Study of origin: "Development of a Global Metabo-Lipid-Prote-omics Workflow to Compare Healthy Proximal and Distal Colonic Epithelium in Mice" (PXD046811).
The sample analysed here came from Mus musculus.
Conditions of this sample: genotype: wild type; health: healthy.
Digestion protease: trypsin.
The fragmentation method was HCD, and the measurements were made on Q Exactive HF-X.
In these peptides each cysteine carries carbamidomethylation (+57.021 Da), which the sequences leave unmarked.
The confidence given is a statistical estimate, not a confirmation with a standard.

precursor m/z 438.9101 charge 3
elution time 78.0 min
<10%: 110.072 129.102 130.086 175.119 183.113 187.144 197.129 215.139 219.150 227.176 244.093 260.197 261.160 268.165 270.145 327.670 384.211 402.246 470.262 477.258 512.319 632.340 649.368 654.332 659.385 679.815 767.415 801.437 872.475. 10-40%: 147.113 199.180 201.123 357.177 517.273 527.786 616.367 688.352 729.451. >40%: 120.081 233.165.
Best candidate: FLTSVLHN[+0.9840]GLGR
Chance of being right: 0.99
Elemental formula: C59H95N17O17
Mass error: -0.5 ppm
Share of listed intensity explained: 53%
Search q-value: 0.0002
Taxon: Mus musculus
Neutral mass: 1313.708 Da
Order not shown by the fragments: F1-L2, S4-V5, G9-G11
What each peak is: imm. H at 110.072 | imm. F at 120.081 | y1 at 175.119 | internal LT-CO at 187.144 | internal LT-H2O at 197.129 | internal LT at 215.139 | a2 at 233.165 | b2 at 261.160 | y6++ at 327.670 | y7++ at 384.211 | y4 at 402.246 | y9++ at 477.258 | y5 at 517.273 | y10++ at 527.786 | y6 at 654.332 | y7 at 767.415